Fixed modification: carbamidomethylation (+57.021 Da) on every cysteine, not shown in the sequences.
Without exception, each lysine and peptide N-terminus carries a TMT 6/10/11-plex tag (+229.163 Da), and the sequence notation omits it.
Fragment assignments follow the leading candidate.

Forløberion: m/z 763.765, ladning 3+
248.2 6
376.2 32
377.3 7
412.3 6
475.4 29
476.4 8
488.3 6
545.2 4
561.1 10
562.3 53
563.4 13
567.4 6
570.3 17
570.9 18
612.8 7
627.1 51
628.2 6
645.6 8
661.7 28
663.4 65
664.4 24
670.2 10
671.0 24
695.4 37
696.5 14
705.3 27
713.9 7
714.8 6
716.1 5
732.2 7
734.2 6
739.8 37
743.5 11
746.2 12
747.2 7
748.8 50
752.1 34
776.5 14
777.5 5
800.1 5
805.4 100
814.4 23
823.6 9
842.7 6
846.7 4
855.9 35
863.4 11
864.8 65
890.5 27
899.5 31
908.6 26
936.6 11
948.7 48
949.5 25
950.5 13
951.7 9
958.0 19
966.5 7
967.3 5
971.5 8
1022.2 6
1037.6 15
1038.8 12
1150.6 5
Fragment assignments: 376.2 = y1+; 377.3 = y1+ 13C; 475.4 = y2+; 476.4 = y2+ 13C; 562.3 = y3+; 563.4 = y3+ 13C; 567.4 = b3+; 570.3 = b8++; 627.1 = b9++; 663.4 = y4+; 664.4 = y4+ 13C; 670.2 = b10++; 695.4 = b4+; 696.5 = b4+ 13C; 713.9 = b11++; 776.5 = y5+; 777.5 = y5+ 13C; 814.4 = b13++; 823.6 = b5+; 863.4 = y6+; 864.8 = b14++; 948.7 = b16-H2O++; 958.0 = b16++; 1037.6 = y8+; 1038.8 = y8+ 13C; 1150.6 = y9+
Proposed peptide: SLHQQSTQLSSSLTSVK
Conf.: near certain, 99%
Other possibilities: none in contention
PTMs: only the fixed ones
Chemical formula: C92[13C]8H171N25[15N]2O33
Calculated mass: 2288.2742 Da
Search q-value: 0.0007
Protein: Prominin-1 (PROM1, O43490)
Taxon: Homo sapiens
Measured neutral mass: 2288.273 Da

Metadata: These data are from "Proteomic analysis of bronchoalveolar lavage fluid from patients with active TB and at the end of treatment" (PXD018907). Sample species: Homo sapiens. Experimental condition: material: bronchoalveolar lavage fluid supernatant; mixed groups: active TB pretreatment and end of treatment in one TMT set; extract: albumin and IgG depleted, C18 StageTip fractionated peptides; fraction: fraction 8. Digestion: trypsin. Tandem mass spectra were obtained on Orbitrap Fusion Lumos by means of CID fragmentation. Fragment masses are of low resolution, good to about 0.5 m/z.